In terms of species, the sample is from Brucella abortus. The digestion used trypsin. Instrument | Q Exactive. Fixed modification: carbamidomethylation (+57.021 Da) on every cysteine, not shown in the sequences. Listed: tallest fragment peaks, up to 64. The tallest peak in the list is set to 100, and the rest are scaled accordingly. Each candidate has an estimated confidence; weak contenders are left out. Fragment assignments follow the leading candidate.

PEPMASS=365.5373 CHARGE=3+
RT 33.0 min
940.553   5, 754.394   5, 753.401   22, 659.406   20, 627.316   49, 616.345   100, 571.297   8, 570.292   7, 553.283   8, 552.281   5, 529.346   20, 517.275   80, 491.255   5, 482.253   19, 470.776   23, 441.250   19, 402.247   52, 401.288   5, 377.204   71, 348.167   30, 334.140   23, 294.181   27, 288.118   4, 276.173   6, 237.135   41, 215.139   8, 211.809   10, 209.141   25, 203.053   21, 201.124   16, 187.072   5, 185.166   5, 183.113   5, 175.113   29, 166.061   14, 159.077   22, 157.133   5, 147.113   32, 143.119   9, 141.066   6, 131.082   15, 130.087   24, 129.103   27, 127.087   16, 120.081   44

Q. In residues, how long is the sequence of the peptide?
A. Number of residues: 10.

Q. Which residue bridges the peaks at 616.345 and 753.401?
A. A difference of 137.056 is observed; it matches histidine (H), residue mass 137.059.

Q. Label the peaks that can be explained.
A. 402.247 is y4, 517.275 is y5, 616.345 is y6, 753.401 is y7, 377.204 is y7²⁺, 491.255 is y9²⁺, 482.253 is y9-H2O²⁺, 215.139 is a2

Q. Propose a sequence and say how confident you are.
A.
* IEVHVDGGIR (prob. 99%)

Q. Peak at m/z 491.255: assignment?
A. m/z 491.255 represents y9²⁺, namely the last 9 residues (EVHVDGGIR), charge 2+.

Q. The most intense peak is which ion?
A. Peak m/z 616.345 -> y6: the last 6 residues (VDGGIR), charge 1+.